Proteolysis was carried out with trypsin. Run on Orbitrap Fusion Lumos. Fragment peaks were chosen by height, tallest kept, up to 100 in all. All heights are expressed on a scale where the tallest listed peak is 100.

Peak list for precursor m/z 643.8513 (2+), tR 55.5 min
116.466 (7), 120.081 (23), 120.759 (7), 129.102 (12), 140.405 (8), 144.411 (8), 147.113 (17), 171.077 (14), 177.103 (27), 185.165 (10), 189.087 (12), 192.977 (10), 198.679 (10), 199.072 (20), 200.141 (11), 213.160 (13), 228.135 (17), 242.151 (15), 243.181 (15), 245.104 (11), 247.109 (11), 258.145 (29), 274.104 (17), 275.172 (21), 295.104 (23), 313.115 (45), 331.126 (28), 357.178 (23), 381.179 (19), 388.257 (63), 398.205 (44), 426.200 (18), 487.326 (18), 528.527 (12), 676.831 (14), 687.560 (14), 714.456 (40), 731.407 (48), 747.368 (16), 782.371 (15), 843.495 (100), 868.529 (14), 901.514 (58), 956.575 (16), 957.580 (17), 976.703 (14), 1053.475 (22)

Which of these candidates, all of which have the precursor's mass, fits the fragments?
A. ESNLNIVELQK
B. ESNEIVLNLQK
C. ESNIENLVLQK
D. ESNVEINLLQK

Best fit: C
Number of matched b and y ions: 6 for A, 6 for B, 8 for C and 5 for D.

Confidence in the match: 99%
Marked peaks: y1-H2O+ at 129.102, y1+ at 147.113, LV-CO internal at 185.165, a2+ at 189.087, b2-H2O+ at 199.072, NI-CO internal at 200.141, LV internal at 213.160, NI internal at 228.135, LQ internal at 242.151, y2-NH3+ at 258.145, y2+ at 275.172, b3-H2O+ at 313.115, b3+ at 331.126, NIE internal at 357.178, y3+ at 388.257, b4-H2O+ at 426.200, y4+ at 487.326, y6+ at 714.456, b7-H2O+ at 782.371, y7+ at 843.495, y8+ at 956.575, y8+ isotope at 957.580